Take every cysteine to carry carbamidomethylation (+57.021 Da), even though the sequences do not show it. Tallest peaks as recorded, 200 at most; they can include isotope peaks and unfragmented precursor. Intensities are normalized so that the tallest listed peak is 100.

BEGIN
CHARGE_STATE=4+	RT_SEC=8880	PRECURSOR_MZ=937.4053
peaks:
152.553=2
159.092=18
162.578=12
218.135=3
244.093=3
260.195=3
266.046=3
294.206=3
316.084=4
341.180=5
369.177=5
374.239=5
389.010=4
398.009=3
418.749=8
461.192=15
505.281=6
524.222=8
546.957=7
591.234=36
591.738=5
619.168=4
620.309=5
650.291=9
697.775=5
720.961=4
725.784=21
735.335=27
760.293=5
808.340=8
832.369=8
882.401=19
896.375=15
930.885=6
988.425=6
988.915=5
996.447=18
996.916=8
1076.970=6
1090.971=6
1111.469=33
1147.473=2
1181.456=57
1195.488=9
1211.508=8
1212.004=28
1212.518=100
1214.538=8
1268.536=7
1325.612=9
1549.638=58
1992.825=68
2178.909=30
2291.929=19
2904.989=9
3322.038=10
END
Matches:
1. DRDHGGPEGMEPDGVIESNWNEITDNFDDMNLK 99%
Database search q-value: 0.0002; Precursor neutral mass: 3745.592 Da
Peak annotations: 1212.52 is y10, 1992.83 is b19, 1549.64 is b15, 1181.46 is b11, 591.23 is b11(2+), 1111.47 is y9, 2178.91 is b20, 735.34 is y6, 725.78 is b14(2+), 882.40 is y7, 159.09 is imm. W, 996.45 is y8, 461.19 is b9(2+), 896.38 is b17(2+), 1195.49 is y10-NH3, 1325.61 is y11, 1211.51 is b22(2+), 524.22 is b4, 996.92 is b19(2+), 988.43 is b19-NH3(2+), 1090.97 is y18-NH3(2+), 930.89 is b18-H2O(2+), 505.28 is y4, 591.74 is b11(2+)+i, 374.24 is y3, 620.31 is y5, 369.18 is int(PDGV), 244.09 is int(NE), 260.20 is y2

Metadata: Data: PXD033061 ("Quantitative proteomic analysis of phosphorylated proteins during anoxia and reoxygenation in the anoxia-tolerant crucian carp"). Source species: Carassius carassius. The study asks how protein phosphorylation in the brain and liver of the anoxia-tolerant crucian carp changes during anoxia and reoxygenation. Fish were kept 5 days in normoxia, 5 days in anoxia, or 5 days in anoxia followed by 1 day of reoxygenation, and phosphopeptides were quantified label-free. This deposit holds only brain runs. Sample conditions: material: brain; extract: phosphopeptides (TiO2 enrichment). Peptides were generated by digestion with trypsin. The instrument was Q Exactive.